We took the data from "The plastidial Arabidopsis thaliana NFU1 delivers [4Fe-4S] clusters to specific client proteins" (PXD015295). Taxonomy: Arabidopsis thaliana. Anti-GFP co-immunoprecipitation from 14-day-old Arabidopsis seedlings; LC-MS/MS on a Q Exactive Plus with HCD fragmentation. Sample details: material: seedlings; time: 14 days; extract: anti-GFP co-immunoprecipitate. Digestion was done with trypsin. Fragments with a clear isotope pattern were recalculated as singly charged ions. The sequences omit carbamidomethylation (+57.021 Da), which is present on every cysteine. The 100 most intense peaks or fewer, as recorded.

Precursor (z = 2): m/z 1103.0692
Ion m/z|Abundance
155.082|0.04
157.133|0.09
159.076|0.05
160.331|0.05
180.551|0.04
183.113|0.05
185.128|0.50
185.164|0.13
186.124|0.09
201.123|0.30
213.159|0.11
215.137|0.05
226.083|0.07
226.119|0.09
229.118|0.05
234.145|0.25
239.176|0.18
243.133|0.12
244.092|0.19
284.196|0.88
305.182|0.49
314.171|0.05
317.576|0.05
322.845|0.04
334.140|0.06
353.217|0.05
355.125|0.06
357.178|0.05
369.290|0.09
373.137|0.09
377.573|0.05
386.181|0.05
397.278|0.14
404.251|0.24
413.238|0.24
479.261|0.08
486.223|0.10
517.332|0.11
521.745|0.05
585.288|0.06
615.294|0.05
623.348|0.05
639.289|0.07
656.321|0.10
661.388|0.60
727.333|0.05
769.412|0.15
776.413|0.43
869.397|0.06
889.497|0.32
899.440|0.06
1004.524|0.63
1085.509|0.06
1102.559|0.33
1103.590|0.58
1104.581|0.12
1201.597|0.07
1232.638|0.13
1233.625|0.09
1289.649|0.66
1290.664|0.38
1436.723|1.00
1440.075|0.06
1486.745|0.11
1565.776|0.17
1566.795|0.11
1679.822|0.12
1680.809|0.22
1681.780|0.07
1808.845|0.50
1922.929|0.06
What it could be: {"IAVIENEFGEVDIDGSLVASK": "99%"}
PTMs: none; Chemical formula: C97H157N23O35; Calculated monoisotopic mass: 2204.1212 Da; Share of listed intensity explained: 72%; Bond coverage: 16 of 20; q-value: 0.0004; Measured neutral mass: 2204.124 Da; Residues the ladder does not order: I1-A2, E10-V11, G15-S16, S20-K21
Ion assignments: y2 = 234.145; y3 = 305.182; y4 = 404.251; y5 = 517.332; y7 = 661.388; y8 = 776.413; y9 = 889.497; y10 = 1004.524; y12 = 1232.638; y13 = 1289.649; y14 = 1436.723; y15 = 1565.776; y16 = 1679.822; y17 = 1808.845; b2 = 185.128; b3 = 284.196; b4 = 397.278; b7 = 769.412; b11 = 1201.597; b6-NH3 = 623.348; b8-NH3 = 899.440; b10-NH3 = 1085.509; a2 = 157.133; int(AS) = 159.076; int(SL-H2O) = 183.113; int(VI-CO) = 185.164; int(SL) = 201.123; int(VI) = 213.159; int(IE-CO) = 215.137; int(EN-H2O) = 226.083; int(EV) = 229.118; int(IE) = 243.133; int(EN) = 244.092; int(EFG) = 334.140; int(ENE-H2O) = 355.125; int(IEN) = 357.178; int(ENE) = 373.137; int(AVIE) = 413.238